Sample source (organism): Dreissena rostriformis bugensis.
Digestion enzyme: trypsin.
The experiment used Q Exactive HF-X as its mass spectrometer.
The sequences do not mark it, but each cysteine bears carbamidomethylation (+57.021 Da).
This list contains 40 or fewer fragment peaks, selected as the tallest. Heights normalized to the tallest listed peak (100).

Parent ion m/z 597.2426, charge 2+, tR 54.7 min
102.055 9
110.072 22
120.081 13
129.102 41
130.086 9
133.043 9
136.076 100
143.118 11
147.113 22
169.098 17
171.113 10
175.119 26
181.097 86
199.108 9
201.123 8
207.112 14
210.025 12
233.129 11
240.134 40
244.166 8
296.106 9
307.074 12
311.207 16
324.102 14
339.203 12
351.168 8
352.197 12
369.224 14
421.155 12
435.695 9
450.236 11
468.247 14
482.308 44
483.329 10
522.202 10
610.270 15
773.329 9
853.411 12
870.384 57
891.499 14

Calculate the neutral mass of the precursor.
Computed: 1192.471 Da. Method: (m/z − 1.00728) × 2.

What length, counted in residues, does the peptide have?
Peptide length = 9 residues.

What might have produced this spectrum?
YCPYCTMAK, probability 0.99

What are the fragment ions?
136.076 imm. Y | 870.384 y7+ | 129.102 y1-H2O+ | 147.113 y1+ | 610.270 y5+ | 324.102 b2+ | 421.155 b3+ | 450.236 y4+ | 522.202 int. PYCT | 130.086 y1-NH3+ | 296.106 a2+ | 773.329 y6+ | 435.695 y7++ | 133.043 imm. C(cam) | 201.123 y2-NH3+

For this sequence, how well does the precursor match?
Calculated m/z 597.2430 implies an error of -0.7 ppm.

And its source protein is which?
Glutaredoxin domain-containing protein (DPMN_110879, A0A9D4KCV2, Dreissena polymorpha), residues 24 to 32; it is shared, with other genes numbering 1.

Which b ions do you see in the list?
b2 and b3.

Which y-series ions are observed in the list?
y1, y4, y5, y6 and y7.